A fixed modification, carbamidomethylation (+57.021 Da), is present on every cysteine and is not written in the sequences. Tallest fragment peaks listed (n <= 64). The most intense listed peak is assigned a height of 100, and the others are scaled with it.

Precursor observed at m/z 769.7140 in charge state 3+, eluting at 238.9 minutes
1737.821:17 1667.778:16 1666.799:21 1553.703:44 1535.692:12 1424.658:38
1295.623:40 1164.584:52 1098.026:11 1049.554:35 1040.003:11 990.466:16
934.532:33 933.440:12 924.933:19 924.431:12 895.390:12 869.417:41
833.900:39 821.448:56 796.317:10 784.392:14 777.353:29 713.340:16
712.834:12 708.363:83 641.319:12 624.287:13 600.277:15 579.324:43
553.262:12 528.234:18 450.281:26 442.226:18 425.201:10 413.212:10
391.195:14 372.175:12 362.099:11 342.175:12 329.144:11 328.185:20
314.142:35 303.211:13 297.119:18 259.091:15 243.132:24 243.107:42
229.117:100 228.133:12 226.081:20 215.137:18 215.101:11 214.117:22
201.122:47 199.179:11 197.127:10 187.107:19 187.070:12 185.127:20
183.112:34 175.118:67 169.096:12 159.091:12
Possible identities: {"IDVNQALEEMDDLIEEFKR": "99%"}
Intensity explained: 84%; Bonds covered: 17 of 18; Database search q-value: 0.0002; Observed mass: 2306.120 Da
Assigned peaks:
175.118	y1+
303.211	y2+
450.281	y3+
579.324	y4+
708.363	y5+
821.448	y6+
934.532	y7+
1049.554	y8+
1164.584	y9+
1295.623	y10+
1424.658	y11+
712.834	y11++
1553.703	y12+
777.353	y12++
1666.799	y13+
833.900	y13++
1737.821	y14+
869.417	y14++
933.440	y15++
990.466	y16++
1040.003	y17++
229.117	b2+
328.185	b3+
442.226	b4+
641.319	b6+
1535.692	y12-H2O+
924.431	y15-H2O++
924.933	y15-NH3++
425.201	b4-NH3+
553.262	b5-NH3+
624.287	b6-NH3+
201.122	a2+
185.127	int(AL)
187.107	int(DV-CO)
214.117	int(VN)
215.101	int(DV)
215.137	int(LE-CO)
243.107	int(NQ)
243.132	int(LE)
259.091	int(EE)
314.142	int(NQA)
329.144	int(DVN)
342.175	int(VNQ)
362.099	int(MDD)
372.175	int(LEE)
413.212	int(VNQA)
713.340	y11++ iso1

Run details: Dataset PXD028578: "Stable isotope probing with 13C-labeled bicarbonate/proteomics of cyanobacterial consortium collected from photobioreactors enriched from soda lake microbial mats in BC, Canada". Species sampled: Phormidium sp. OSCR. Stable isotope probing with 13C-bicarbonate combined with metaproteomics was used to follow carbon transfer from the cyanobacterium Candidatus Phormidium alkaliphilum to heterotrophic members of an alkaliphilic soda-lake consortium. Cultures from a stirred photobioreactor received 2% 13C bicarbonate under a 16:8 h light:dark cycle. Samples were taken initially and at the end of each day and night over two days. Sample details: material: cell pellet; treatment: 13C-bicarbonate (2% 13C); setting: stirred photobioreactor, 16:8 h light:dark. Protease used: trypsin. The instrument was Q Exactive, and the fragmentation method was HCD.